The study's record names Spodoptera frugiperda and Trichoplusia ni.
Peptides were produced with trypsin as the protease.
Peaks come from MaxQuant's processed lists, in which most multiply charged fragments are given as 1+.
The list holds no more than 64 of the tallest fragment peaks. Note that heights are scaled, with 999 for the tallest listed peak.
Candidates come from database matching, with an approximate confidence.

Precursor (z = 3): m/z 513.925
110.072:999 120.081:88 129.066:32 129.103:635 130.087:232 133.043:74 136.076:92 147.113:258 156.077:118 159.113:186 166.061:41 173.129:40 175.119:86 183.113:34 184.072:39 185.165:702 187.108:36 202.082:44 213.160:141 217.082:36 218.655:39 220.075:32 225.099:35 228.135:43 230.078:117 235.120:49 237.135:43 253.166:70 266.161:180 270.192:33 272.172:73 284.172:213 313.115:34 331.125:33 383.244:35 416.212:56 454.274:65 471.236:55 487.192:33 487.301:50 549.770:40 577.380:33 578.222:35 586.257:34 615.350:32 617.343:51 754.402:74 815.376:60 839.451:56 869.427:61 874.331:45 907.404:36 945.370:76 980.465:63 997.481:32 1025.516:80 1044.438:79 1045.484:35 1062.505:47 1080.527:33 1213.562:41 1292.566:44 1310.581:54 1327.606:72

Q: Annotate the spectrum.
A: 147.113 (y1+ +K), 284.172 (y2+ +H), 383.244 (y3+ +V), 454.274 (y4+ +A), 617.343 (y5+ +Y), 754.402 (y6+ +H), 869.427 (y7+ +D), 997.481 (y8+ +Q), 549.770 (y9++ +T), 1213.562 (y10+ +D), 1327.606 (y11+ +N), 213.160 (b2+ +VL), 129.103 (y1-H2O+), 130.087 (y1-NH3+), 266.161 (y2-H2O+), 980.465 (y8-NH3+), 1080.527 (y9-H2O+), 1310.581 (y11-NH3+), 185.165 (a2+), 202.082 (ND-CO internal), 217.082 (DT internal), 228.135 (LN internal), 230.078 (ND internal), 237.135 (VH internal), 313.115 (NDT-H2O internal), 331.125 (NDT internal), 471.236 (HYAV internal), 487.192 (DHYA internal), 110.072 (immonium H), 136.076 (immonium Y)

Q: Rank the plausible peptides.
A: VLNDTQDHYAVHK (near certain)